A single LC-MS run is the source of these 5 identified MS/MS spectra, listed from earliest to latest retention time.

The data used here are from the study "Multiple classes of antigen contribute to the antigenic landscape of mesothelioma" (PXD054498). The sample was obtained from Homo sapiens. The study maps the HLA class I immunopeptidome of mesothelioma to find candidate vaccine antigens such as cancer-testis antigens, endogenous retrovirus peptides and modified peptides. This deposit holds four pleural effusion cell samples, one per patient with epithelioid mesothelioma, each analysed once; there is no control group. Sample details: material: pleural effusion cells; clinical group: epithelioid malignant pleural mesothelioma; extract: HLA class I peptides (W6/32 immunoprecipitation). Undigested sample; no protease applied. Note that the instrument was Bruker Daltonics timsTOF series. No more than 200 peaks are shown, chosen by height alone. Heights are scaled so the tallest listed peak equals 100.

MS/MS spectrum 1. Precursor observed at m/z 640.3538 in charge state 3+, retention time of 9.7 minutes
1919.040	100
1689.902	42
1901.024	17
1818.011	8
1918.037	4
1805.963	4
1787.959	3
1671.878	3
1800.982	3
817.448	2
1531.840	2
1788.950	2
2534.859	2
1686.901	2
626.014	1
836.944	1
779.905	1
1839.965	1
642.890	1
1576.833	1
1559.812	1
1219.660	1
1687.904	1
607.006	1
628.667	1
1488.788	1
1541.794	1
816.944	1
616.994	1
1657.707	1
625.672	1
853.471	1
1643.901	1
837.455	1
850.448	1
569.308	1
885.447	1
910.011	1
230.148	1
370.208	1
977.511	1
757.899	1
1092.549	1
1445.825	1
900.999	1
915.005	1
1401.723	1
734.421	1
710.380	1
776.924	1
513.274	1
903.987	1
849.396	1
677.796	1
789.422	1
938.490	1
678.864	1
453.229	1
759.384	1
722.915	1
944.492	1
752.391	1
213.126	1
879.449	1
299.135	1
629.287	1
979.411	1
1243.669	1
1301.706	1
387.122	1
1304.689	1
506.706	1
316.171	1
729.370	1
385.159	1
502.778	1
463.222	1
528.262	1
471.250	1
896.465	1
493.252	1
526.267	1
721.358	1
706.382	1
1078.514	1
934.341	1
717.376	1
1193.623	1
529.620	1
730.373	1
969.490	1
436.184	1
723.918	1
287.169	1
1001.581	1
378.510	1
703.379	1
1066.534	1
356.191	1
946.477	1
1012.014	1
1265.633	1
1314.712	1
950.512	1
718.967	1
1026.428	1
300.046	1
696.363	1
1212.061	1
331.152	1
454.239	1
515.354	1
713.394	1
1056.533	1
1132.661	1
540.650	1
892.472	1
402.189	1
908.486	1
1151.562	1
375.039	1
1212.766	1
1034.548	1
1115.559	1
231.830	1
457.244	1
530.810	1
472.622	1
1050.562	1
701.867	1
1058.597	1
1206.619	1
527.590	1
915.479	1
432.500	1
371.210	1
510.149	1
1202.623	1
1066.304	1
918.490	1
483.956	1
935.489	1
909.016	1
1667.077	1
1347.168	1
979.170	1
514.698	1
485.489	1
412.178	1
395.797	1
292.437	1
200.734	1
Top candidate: TKGTSSFGKRRNKTHTL (90%)
PTMs: none; Calculated mass: 1918.0497 Da; Matched intensity: 76%
Fragment annotation: 1919.04 parent+; 1689.90 y(15)+; 1818.01 y(16)+; 1787.96 b(16)+; 1671.88 y(15)-H2O+; 1800.98 y(16)-NH3+; 1531.84 y(13)+; 1788.95 b(16)+ isotope; 1686.90 b(15)+; 836.94 y(15)-NH3++; 1687.90 b(15)+ isotope; 816.94 y(14)++; 837.46 y(15)-NH3++ isotope; 230.15 b(2)+; 370.21 y(3)+; 757.90 y(13)-NH3++; 901.00 y(16)-NH3++; 722.92 y(12)++; 213.13 b(2)-NH3+; 471.25 y(4)+; 287.17 b(3)+; 696.36 y(6)-NH3+; 713.39 y(6)+; 457.24 b(5)-H2O+; 1050.56 b(10)+; 371.21 y(3)+ isotope

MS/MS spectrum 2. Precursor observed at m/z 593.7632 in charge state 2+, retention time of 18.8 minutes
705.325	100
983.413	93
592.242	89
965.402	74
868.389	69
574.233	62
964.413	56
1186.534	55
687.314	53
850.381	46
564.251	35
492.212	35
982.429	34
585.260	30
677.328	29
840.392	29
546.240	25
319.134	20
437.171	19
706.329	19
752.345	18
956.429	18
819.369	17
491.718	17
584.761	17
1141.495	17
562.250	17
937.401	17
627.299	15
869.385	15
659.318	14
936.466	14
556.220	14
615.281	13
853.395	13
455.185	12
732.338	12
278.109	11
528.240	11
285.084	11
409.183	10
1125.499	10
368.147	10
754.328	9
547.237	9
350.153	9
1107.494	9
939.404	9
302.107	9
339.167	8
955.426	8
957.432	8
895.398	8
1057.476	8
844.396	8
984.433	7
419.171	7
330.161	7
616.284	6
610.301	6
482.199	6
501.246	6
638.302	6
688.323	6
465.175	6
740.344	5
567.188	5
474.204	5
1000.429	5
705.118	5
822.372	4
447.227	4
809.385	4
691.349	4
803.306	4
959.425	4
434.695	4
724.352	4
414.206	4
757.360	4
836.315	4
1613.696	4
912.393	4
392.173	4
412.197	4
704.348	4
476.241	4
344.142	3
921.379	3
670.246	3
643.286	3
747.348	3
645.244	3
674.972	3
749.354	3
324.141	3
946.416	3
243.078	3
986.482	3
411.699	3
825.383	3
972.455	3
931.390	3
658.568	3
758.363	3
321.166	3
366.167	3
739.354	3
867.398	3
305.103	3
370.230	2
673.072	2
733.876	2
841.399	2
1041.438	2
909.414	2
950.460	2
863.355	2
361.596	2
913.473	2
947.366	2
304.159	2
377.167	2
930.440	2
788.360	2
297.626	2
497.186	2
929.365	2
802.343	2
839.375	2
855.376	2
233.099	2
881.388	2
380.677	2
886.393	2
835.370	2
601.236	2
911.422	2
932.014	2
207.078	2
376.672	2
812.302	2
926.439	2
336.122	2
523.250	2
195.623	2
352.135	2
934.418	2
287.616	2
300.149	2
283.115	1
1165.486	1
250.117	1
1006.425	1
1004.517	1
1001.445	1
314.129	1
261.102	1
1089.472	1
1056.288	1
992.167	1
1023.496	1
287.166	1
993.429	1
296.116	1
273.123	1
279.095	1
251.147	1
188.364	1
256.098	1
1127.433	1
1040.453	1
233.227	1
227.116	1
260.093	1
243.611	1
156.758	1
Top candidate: ETHSHIYNW (99%)
PTMs: none; Calculated mass: 1185.5203 Da; Matched intensity: 46%
Fragment annotation: 705.33 b(6)+; 965.40 b(8)-NH3+; 868.39 b(7)+; 574.23 b(5)-H2O+; 964.41 b(8)-H2O+; 687.31 b(6)-H2O+; 850.38 b(7)-H2O+; 982.43 b(8)+; 677.33 a(6)+; 840.39 a(7)+; 319.13 y(2)+; 437.17 b(4)-H2O+; 706.33 b(6)+ isotope; 956.43 y(7)+; 819.37 y(6)+; 491.72 b(8)++; 584.76 parent-H2O++; 869.39 b(7)+ isotope; 455.19 b(4)+; 732.34 y(5)+; 278.11 internal-YN; 939.40 y(7)-NH3+; 302.11 y(2)-NH3+; 957.43 y(7)+ isotope; 1057.48 y(8)+; 482.20 y(3)+; 501.25 internal-SHIY; 688.32 b(6)-H2O+ isotope; 465.18 y(3)-NH3+; 434.70 b(7)++; 414.21 internal-HIY; 841.40 a(7)+ isotope; 802.34 y(6)-NH3+; 287.62 b(5)-H2O++; 250.12 internal-YN-CO; 251.15 internal-HI; 1040.45 y(8)-NH3+

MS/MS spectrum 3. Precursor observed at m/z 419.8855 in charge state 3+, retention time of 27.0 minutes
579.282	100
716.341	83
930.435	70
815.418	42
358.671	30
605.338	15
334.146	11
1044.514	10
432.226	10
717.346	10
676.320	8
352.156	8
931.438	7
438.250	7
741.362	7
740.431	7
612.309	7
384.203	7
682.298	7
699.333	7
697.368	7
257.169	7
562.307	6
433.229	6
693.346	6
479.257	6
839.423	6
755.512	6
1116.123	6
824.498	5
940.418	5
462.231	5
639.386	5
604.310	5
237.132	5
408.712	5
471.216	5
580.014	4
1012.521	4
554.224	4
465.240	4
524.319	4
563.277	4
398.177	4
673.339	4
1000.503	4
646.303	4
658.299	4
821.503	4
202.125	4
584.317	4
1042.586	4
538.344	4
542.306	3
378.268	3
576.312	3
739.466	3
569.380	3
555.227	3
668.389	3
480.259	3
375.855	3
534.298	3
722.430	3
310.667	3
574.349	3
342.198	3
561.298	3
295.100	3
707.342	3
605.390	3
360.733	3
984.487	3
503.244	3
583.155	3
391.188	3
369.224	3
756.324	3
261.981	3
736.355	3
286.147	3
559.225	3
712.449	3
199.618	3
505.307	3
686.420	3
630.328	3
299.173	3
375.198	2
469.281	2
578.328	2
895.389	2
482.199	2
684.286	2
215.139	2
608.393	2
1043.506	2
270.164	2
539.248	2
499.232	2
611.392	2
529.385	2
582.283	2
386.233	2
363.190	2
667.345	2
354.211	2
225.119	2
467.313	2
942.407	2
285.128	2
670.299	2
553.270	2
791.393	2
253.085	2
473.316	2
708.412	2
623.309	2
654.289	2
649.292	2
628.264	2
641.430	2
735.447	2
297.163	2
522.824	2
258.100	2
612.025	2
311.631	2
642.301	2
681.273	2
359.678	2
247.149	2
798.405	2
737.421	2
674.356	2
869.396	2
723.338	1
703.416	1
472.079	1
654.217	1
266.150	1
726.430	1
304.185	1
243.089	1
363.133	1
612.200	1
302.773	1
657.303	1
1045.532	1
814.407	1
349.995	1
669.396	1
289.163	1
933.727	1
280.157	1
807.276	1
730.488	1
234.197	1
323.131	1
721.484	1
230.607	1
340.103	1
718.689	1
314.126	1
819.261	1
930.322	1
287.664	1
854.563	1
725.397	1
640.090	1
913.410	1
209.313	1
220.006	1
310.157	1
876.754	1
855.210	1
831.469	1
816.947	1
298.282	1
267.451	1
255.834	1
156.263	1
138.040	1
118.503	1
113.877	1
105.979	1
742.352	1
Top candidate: TLIDVHFEQR (95%)
PTMs: none; Calculated mass: 1256.6513 Da; Matched intensity: 48%
Fragment annotation: 579.28 y(4)+; 716.34 y(5)+; 930.44 y(7)+; 815.42 y(6)+; 358.67 y(5)++; 432.23 y(3)+; 717.35 y(5)+ isotope; 352.16 internal-DVH; 931.44 y(7)+ isotope; 384.20 internal-VHF; 699.33 y(5)-NH3+; 237.13 internal-VH; 465.24 internal-IDVH; 524.32 b(5)-H2O+; 542.31 b(5)+; 342.20 internal-LID; 561.30 y(4)-H2O+; 286.15 y(2)-NH3+; 215.14 b(2)+; 1043.51 y(8)+; 499.23 internal-DVHF; 285.13 internal-HF; 798.41 y(6)-NH3+; 913.41 y(7)-NH3+

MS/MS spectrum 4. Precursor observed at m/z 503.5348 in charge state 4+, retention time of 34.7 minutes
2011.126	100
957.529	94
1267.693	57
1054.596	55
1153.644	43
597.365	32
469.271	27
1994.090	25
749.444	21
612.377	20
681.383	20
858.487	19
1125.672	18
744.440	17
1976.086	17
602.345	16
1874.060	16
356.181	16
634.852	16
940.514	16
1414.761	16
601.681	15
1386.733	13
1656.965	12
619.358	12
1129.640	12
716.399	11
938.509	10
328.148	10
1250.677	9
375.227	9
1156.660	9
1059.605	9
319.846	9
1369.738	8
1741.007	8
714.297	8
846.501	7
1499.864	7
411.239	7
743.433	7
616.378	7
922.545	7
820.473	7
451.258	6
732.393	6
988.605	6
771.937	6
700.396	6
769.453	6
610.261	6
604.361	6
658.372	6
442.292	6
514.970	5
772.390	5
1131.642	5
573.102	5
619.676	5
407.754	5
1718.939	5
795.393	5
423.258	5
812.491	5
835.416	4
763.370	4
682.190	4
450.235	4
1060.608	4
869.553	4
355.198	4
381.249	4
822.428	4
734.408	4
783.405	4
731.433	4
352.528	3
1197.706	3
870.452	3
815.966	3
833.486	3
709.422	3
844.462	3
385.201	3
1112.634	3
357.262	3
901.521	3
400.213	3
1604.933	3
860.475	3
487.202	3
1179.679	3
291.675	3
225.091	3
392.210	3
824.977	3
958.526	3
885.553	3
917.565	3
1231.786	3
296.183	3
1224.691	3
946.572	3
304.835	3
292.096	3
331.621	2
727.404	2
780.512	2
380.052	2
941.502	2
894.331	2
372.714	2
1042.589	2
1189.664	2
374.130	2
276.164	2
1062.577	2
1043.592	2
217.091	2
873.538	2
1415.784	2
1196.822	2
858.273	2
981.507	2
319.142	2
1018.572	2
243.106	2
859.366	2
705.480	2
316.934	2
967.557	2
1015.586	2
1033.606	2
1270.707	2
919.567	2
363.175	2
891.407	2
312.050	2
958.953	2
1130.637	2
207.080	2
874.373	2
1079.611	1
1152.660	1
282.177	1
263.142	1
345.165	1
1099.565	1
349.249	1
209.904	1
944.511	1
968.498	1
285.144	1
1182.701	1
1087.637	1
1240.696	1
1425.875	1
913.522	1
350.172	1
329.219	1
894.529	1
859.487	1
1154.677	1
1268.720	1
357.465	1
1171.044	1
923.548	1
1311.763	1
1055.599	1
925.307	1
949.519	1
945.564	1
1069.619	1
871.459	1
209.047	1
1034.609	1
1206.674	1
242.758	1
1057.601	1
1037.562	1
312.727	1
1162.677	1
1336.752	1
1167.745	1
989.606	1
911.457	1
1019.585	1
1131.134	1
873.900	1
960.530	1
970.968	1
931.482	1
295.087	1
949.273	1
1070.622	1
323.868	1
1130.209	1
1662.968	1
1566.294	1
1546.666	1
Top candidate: HAHKLRVDPVNFKLLSH (99%)
PTMs: none; Calculated mass: 2010.1275 Da; Matched intensity: 51%
Fragment annotation: 2011.13 parent+; 957.53 b(8)+; 1267.69 b(11)+; 1054.60 b(9)+; 1153.64 b(10)+; 597.37 y(5)+; 469.27 y(4)+; 858.49 y(7)+; 744.44 y(6)+; 1874.06 y(16)+; 356.18 y(3)+; 634.85 y(11)++; 940.51 b(8)-NH3+; 1414.76 b(12)+; 601.68 y(15)+++; 619.36 b(16)+++; 328.15 b(3)-H2O+; 1250.68 b(11)-NH3+; 319.85 b(8)+++; 743.43 b(6)+; 451.26 y(4)-H2O+; 771.94 b(13)++; 769.45 y(13)++; 514.97 b(13)+++; 833.49 y(14)++; 225.09 y(2)-H2O+; 824.98 y(14)-NH3++; 958.53 b(8)+ isotope; 727.40 y(6)-NH3+; 941.50 b(8)-NH3+ isotope; 372.71 y(6)++; 276.16 internal-FK; 1415.78 b(12)+ isotope; 243.11 y(2)+; 859.49 y(7)+ isotope; 1268.72 y(11)+; 1055.60 b(9)+ isotope; 1037.56 b(9)-NH3+

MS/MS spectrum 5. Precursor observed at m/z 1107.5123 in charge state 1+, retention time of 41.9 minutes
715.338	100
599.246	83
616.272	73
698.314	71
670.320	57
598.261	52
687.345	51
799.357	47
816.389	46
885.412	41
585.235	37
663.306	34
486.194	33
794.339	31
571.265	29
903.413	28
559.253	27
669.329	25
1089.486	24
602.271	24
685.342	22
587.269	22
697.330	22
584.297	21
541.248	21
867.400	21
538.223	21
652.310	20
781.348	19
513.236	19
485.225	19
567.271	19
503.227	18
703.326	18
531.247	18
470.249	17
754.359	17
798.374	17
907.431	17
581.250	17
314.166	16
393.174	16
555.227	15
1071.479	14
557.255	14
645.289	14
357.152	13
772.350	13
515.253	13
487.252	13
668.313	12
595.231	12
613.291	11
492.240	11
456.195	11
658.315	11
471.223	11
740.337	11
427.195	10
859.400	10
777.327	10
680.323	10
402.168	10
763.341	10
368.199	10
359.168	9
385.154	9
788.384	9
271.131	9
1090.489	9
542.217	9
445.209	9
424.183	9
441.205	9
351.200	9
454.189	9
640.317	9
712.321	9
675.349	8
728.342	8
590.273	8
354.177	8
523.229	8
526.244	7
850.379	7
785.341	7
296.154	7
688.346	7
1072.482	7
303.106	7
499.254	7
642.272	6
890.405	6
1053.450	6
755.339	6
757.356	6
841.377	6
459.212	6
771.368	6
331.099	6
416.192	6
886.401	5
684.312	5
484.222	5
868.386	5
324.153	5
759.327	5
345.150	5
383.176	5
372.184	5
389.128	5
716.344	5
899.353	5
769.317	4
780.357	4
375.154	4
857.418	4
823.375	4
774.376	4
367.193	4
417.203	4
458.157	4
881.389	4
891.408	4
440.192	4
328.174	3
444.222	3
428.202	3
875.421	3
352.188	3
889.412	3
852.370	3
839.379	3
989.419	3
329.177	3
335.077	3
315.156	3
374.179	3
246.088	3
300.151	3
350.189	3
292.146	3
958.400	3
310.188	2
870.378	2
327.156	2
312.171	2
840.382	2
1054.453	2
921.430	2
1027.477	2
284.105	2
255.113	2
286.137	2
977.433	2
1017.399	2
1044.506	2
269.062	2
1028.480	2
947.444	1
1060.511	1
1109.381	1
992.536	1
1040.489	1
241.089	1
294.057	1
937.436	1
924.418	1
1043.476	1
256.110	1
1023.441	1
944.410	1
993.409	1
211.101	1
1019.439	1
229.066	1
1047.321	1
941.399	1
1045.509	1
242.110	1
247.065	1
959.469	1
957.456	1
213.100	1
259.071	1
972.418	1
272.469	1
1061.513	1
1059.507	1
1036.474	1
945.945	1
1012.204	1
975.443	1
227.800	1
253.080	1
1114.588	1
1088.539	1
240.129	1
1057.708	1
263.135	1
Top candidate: EALMNGVTSW (99%)
PTMs: none; Calculated mass: 1106.5066 Da; Matched intensity: 46%
Fragment annotation: 715.34 b(7)+; 599.25 b(6)-NH3+; 616.27 b(6)+; 698.31 b(7)-NH3+; 598.26 b(6)-H2O+; 687.35 a(7)+; 799.36 b(8)-NH3+; 816.39 b(8)+; 885.41 b(9)-H2O+; 663.31 y(6)+; 794.34 y(7)+; 903.41 b(9)+; 559.25 b(5)+; 1089.49 parent-H2O+; 697.33 b(7)-H2O+; 541.25 b(5)-H2O+; 531.25 y(5)-H2O+; 798.37 b(8)-H2O+; 907.43 y(8)+; 314.17 b(3)+; 393.17 y(3)+; 645.29 y(6)-H2O+; 492.24 y(4)+; 777.33 y(7)-NH3+; 359.17 internal-LMN; 788.38 a(8)+; 1090.49 parent-H2O+ isotope; 542.22 b(5)-NH3+; 445.21 b(4)+; 688.35 a(7)+ isotope; 303.11 internal-MNG; 890.41 y(8)-NH3+; 416.19 internal-LMNG; 886.40 b(9)-NH3+; 372.18 internal-NGVT; 716.34 b(7)+ isotope; 891.41 y(8)-NH3+ isotope; 875.42 a(9)+; 889.41 y(8)-H2O+; 246.09 internal-MN